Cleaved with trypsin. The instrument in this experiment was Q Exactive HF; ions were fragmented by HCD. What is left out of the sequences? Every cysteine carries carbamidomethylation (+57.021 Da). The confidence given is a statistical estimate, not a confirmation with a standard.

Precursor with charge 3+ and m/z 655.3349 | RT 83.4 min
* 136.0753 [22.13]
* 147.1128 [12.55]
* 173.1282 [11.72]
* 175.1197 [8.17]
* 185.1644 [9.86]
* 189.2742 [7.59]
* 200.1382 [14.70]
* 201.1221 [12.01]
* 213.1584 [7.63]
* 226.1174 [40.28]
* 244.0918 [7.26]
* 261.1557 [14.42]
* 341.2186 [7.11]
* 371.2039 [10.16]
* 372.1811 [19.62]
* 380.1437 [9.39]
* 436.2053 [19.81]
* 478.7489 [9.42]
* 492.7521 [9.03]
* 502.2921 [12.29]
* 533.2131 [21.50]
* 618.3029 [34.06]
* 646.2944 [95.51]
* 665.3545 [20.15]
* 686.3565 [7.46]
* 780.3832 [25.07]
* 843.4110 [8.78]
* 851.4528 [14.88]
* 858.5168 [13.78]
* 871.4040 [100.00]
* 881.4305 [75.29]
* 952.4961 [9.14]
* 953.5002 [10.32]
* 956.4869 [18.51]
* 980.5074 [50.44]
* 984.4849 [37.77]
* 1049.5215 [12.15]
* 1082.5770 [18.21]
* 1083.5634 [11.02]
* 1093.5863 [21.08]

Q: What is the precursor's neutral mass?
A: The calculation (m/z − 1.00728) × 3 returns 1962.983 Da.

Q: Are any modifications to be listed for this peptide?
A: No.

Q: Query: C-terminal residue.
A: K, lysine.

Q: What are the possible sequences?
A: {"TRDCIPQIVTDYLQNK": "very high"}

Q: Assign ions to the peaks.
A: 147.1128 (y1); 261.1557 (y2); 502.2921 (y4); 665.3545 (y5); 780.3832 (y6); 881.4305 (y7); 980.5074 (y8); 1093.5863 (y9); 533.2131 (b4); 646.2944 (b5); 372.1811 (b6^2); 871.4040 (b7); 436.2053 (b7^2); 984.4849 (b8); 492.7521 (b8^2); 1083.5634 (b9); 371.2039 (y3-H2O); 843.4110 (b14-H2O^2); 618.3029 (a5); 173.1282 (internal VT-CO); 185.1644 (internal IV-CO); 201.1221 (internal VT); 213.1584 (internal IV); 226.1174 (internal PQ); 341.2186 (internal QIV); 380.1437 (internal TDY); 136.0753 (Y immonium)

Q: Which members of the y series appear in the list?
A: y1, y2, y4, y5, y6, y7, y8 and y9.

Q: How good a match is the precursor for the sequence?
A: That is an error of -0.2 ppm, since the calculated m/z is 655.3350.

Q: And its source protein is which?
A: Alcohol dehydrogenase 6A (class V) (Adh6a, E9Q5Z6, Mus musculus), residues 325 to 340.

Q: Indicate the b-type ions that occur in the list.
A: b4, b5, b6, b7, b8 and b9.